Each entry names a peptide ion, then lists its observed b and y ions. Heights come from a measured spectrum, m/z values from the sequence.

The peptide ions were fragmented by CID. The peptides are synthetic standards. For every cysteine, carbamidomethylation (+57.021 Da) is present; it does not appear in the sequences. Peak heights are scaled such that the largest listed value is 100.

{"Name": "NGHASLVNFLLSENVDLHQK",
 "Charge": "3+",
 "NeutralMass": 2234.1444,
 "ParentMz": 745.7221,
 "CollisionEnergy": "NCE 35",
 "peaks": {"234.104": [2, "b5^2"], "263.161": [1, "y4^2"], "275.171": [8, "y2"], "309.131": [15, "b3"], "320.674": [1, "y5^2"], "340.180": [2, "b7^2"], "370.208": [1, "y6^2"], "380.168": [12, "b4"], "397.201": [6, "b8^2"], "412.230": [21, "y3"], "427.230": [8, "y7^2"], "467.200": [5, "b5"], "470.735": [50, "b9^2"], "491.751": [3, "y8^2"], "525.314": [39, "y4"], "527.277": [20, "b10^2"], "535.267": [23, "y9^2"], "580.284": [10, "b6"], "583.819": [18, "b11^2"], "591.809": [22, "y10^2"], "627.336": [7, "b12^2"], "640.341": [47, "y5"], "648.351": [10, "y11^2"], "679.352": [17, "b7"], "691.857": [4, "b13^2"], "739.410": [14, "y6"], "748.878": [1, "b14^2"], "793.395": [31, "b8"], "798.412": [20, "b15^2"], "853.453": [40, "y7"], "855.926": [12, "b16^2"], "912.468": [8, "b17^2"], "940.464": [40, "b9"], "982.495": [42, "y8"], "1053.548": [49, "b10"], "1069.527": [100, "y9"], "1166.632": [23, "b11"], "1182.611": [45, "y10"], "1253.664": [3, "b12"], "1295.695": [5, "y11"], "1382.706": [3, "b13"], "1442.764": [1, "y12"], "1496.749": [1, "b14"], "1556.807": [1, "y13"], "1710.845": [1, "b16"], "1823.929": [2, "b17"]}}

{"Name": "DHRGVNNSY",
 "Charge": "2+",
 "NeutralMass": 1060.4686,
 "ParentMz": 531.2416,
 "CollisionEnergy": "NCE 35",
 "peaks": {"182.081": [9, "y1"], "253.093": [4, "b2"], "269.113": [5, "y2"], "283.146": [4, "b5^2"], "340.167": [9, "b6^2"], "383.156": [5, "y3"], "397.189": [33, "b7^2"], "409.194": [11, "b3"], "440.705": [100, "b8^2"], "473.728": [11, "y8^2"], "497.199": [11, "y4"], "565.284": [25, "b5"], "596.267": [2, "y5"], "679.327": [12, "b6"], "793.370": [4, "b7"], "809.390": [12, "y7"], "880.402": [9, "b8"]}}

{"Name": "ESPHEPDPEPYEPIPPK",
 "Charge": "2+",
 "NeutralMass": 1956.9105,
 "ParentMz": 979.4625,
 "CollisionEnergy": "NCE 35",
 "peaks": {"341.218": [12, "y3"], "445.188": [2, "b8^2"], "451.194": [6, "b4"], "454.302": [1, "y4"], "509.709": [1, "b9^2"], "535.282": [1, "y9^2"], "551.355": [6, "y5"], "558.236": [3, "b10^2"], "580.236": [23, "b5"], "641.322": [1, "y11^2"], "677.289": [4, "b6"], "680.398": [2, "y6"], "689.848": [1, "y12^2"], "704.289": [4, "b12^2"], "752.815": [7, "b13^2"], "754.369": [5, "y13^2"], "792.316": [19, "b7"], "809.357": [2, "b14^2"], "871.425": [65, "y15^2"], "889.369": [3, "b8"], "906.410": [5, "b16^2"], "914.941": [9, "y16^2"], "940.514": [13, "y8"], "1018.411": [4, "b9"], "1069.556": [9, "y9"], "1115.464": [1, "b10"], "1166.609": [84, "y10"], "1278.527": [2, "b11"], "1281.636": [5, "y11"], "1378.689": [100, "y12"], "1407.570": [4, "b12"], "1507.731": [10, "y13"], "1617.707": [21, "b14"], "1644.790": [1, "y14"], "1811.812": [1, "b16"]}}

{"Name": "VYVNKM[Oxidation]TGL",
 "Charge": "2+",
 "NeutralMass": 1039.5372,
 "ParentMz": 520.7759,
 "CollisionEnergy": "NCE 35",
 "peaks": {"189.123": [4, "y2"], "263.139": [56, "b2"], "283.154": [1, "y5^2"], "290.171": [4, "y3"], "340.176": [1, "y6^2"], "362.207": [13, "b3"], "376.194": [1, "b6^2"], "389.710": [19, "y7^2"], "426.718": [3, "b7^2"], "437.206": [5, "y4"], "455.229": [10, "b8^2"], "471.242": [13, "y8^2"], "476.250": [5, "b4"], "565.301": [8, "y5"], "604.345": [2, "b5"], "679.344": [50, "y6"], "751.381": [6, "b6"], "778.413": [100, "y7"], "852.428": [9, "b7"], "909.450": [5, "b8"], "941.476": [3, "y8"]}}

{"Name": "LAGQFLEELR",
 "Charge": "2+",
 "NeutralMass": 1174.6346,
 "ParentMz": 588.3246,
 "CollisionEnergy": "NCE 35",
 "peaks": {"175.119": [7, "y1"], "185.128": [18, "b2"], "242.150": [4, "b3"], "288.203": [19, "y2"], "330.190": [3, "y5^2"], "370.208": [19, "b4"], "403.724": [5, "y6^2"], "417.246": [27, "y3"], "467.753": [5, "y7^2"], "496.264": [23, "y8^2"], "517.277": [23, "b5"], "531.783": [14, "y9^2"], "546.288": [59, "y4"], "630.361": [17, "b6"], "659.372": [70, "y5"], "759.404": [8, "b7"], "806.441": [100, "y6"], "888.446": [9, "b8"], "934.499": [6, "y7"], "991.521": [70, "y8"], "1001.530": [12, "b9"], "1062.558": [9, "y9"]}}

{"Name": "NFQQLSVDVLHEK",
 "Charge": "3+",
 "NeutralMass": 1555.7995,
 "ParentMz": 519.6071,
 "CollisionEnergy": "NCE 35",
 "peaks": {"262.119": [10, "b2"], "263.653": [1, "y4^2"], "276.155": [2, "y2"], "313.187": [2, "y5^2"], "370.701": [3, "y6^2"], "390.177": [3, "b3"], "413.214": [2, "y3"], "420.235": [2, "y7^2"], "463.751": [10, "y8^2"], "526.298": [2, "y4"], "584.322": [28, "y10^2"], "625.367": [3, "y5"], "631.320": [4, "b5"], "641.333": [4, "b11^2"], "648.351": [100, "y11^2"], "718.352": [5, "b6"], "721.886": [18, "y12^2"], "740.394": [6, "y6"], "817.420": [1, "b7"], "839.462": [2, "y7"], "926.494": [2, "y8"], "932.447": [1, "b8"], "1031.516": [1, "b9"], "1039.578": [1, "y9"]}}

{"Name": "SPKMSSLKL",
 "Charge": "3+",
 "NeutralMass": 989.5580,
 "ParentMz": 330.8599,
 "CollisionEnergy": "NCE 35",
 "peaks": {"132.102": [5, "y1"], "157.097": [7, "b3^2"], "185.092": [17, "b2"], "187.144": [5, "y3^2"], "222.617": [17, "b4^2"], "230.660": [16, "y4^2"], "260.197": [13, "y2"], "266.133": [22, "b5^2"], "274.176": [11, "y5^2"], "309.649": [16, "b6^2"], "313.187": [28, "b3"], "339.696": [1, "y6^2"], "366.191": [3, "b7^2"], "373.281": [42, "y3"], "403.744": [29, "y7^2"], "430.239": [9, "b8^2"], "444.228": [14, "b4"], "452.270": [100, "y8^2"], "460.313": [42, "y4"], "531.260": [10, "b5"], "547.345": [32, "y5"], "618.292": [4, "b6"], "678.385": [1, "y6"], "731.376": [2, "b7"]}}

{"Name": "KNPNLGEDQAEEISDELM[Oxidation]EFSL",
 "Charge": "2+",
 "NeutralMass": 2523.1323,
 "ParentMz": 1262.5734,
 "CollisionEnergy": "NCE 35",
 "peaks": {"366.202": [1, "y3"], "454.241": [2, "b4"], "495.245": [2, "y4"], "567.325": [7, "b5"], "598.781": [1, "b11^2"], "624.346": [4, "b6"], "642.280": [7, "y5"], "663.302": [1, "b12^2"], "753.389": [12, "b7"], "755.364": [8, "y6"], "763.360": [2, "b14^2"], "868.416": [41, "b8"], "884.407": [7, "y7"], "885.395": [4, "b16^2"], "941.937": [2, "b17^2"], "996.474": [18, "b9"], "999.434": [5, "y8"], "1015.455": [9, "b18^2"], "1067.512": [19, "b10"], "1079.976": [20, "b19^2"], "1086.466": [28, "y9"], "1153.510": [42, "b20^2"], "1196.554": [68, "b11"], "1197.026": [68, "b21^2"], "1199.550": [13, "y10"], "1325.597": [28, "b12"], "1328.593": [9, "y11"], "1438.681": [100, "b13"], "1457.635": [8, "y12"], "1525.713": [17, "b14"], "1528.672": [6, "y13"], "1640.740": [24, "b15"], "1656.731": [9, "y14"], "1769.782": [18, "b16"], "1771.758": [6, "y15"], "1882.866": [21, "b17"], "1900.800": [1, "y16"], "1957.822": [13, "y17"]}}

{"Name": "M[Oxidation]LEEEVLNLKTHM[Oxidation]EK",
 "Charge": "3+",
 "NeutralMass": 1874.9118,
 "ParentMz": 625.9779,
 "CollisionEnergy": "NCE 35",
 "peaks": {"212.099": [1, "y3^2"], "261.127": [8, "b2"], "276.155": [1, "y2"], "331.152": [1, "y5^2"], "390.169": [6, "b3"], "395.200": [1, "y6^2"], "423.191": [1, "y3"], "451.742": [1, "y7^2"], "508.763": [5, "y8^2"], "519.212": [5, "b4"], "560.250": [2, "y4"], "565.305": [10, "y9^2"], "608.318": [20, "b10^2"], "614.840": [23, "y10^2"], "648.255": [2, "b5"], "661.297": [5, "y5"], "679.361": [13, "y11^2"], "727.371": [3, "b12^2"], "743.882": [51, "y12^2"], "747.323": [4, "b6"], "789.392": [3, "y6"], "808.403": [100, "y13^2"], "860.407": [1, "b7"], "864.945": [16, "y14^2"], "865.410": [16, "b14^2"], "902.476": [2, "y7"], "974.450": [1, "b8"], "1016.519": [1, "y8"], "1087.534": [1, "b9"], "1129.603": [1, "y9"], "1215.629": [1, "b10"], "1316.677": [1, "b11"], "1486.757": [1, "y12"], "1600.771": [1, "b13"]}}

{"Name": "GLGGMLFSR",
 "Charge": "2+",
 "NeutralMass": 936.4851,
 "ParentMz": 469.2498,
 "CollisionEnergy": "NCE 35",
 "peaks": {"171.113": [15, "b2"], "175.119": [3, "y1"], "228.134": [4, "b3"], "262.151": [12, "y2"], "285.156": [5, "b4"], "327.176": [2, "y5^2"], "384.197": [8, "y7^2"], "409.219": [42, "y3"], "416.196": [31, "b5"], "440.739": [2, "y8^2"], "522.303": [47, "y4"], "529.280": [30, "b6"], "653.344": [14, "y5"], "676.349": [11, "b7"], "710.365": [11, "y6"], "763.381": [3, "b8"], "767.387": [100, "y7"]}}

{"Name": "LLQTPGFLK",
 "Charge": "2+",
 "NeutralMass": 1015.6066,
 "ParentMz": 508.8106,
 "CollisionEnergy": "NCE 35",
 "peaks": {"147.113": [1, "y1"], "227.175": [29, "b2"], "260.197": [3, "y2"], "281.173": [6, "y5^2"], "355.234": [14, "b3"], "395.727": [34, "y7^2"], "407.265": [1, "y3"], "452.269": [8, "y8^2"], "456.282": [11, "b4"], "464.287": [3, "y4"], "553.334": [1, "b5"], "561.340": [21, "y5"], "610.356": [1, "b6"], "662.387": [44, "y6"], "757.424": [5, "b7"], "790.446": [100, "y7"], "870.508": [4, "b8"], "903.530": [2, "y8"]}}

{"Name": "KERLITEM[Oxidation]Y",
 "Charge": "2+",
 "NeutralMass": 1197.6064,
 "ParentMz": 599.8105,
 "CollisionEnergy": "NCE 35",
 "peaks": {"182.081": [5, "y1"], "258.145": [1, "b2"], "329.117": [17, "y2"], "371.235": [1, "b6^2"], "414.246": [4, "b3"], "435.756": [9, "b7^2"], "458.159": [2, "y3"], "471.242": [51, "y7^2"], "509.273": [100, "b8^2"], "527.330": [3, "b4"], "535.763": [2, "y8^2"], "559.207": [35, "y4"], "640.414": [30, "b5"], "672.291": [2, "y5"], "741.462": [5, "b6"], "785.375": [1, "y6"], "870.504": [22, "b7"], "941.476": [7, "y7"], "1017.540": [3, "b8"], "1070.519": [7, "y8"]}}

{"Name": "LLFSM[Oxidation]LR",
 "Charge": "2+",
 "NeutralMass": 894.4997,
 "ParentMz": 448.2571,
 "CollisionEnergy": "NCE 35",
 "peaks": {"175.119": [1, "y1"], "227.175": [30, "b2"], "288.203": [4, "y2"], "335.173": [13, "y5^2"], "374.244": [5, "b3"], "391.715": [2, "y6^2"], "435.238": [2, "y3"], "461.276": [1, "b4"], "522.270": [12, "y4"], "608.311": [2, "b5"], "669.339": [100, "y5"], "721.395": [1, "b6"], "782.423": [2, "y6"]}}

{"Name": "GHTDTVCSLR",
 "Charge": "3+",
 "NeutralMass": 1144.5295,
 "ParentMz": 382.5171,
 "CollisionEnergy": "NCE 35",
 "peaks": {"175.119": [4, "y1"], "188.121": [1, "y3^2"], "195.088": [1, "b2"], "206.085": [1, "b4^2"], "256.609": [2, "b5^2"], "268.136": [41, "y4^2"], "288.203": [2, "y2"], "306.143": [80, "b6^2"], "317.671": [3, "y5^2"], "368.195": [3, "y6^2"], "375.235": [19, "y3"], "386.158": [1, "b7^2"], "411.162": [1, "b4"], "425.708": [1, "y7^2"], "429.674": [2, "b8^2"], "476.232": [1, "y8^2"], "486.216": [1, "b9^2"], "512.210": [16, "b5"], "535.266": [100, "y4"], "611.278": [14, "b6"], "634.334": [1, "y5"], "771.309": [1, "b7"]}}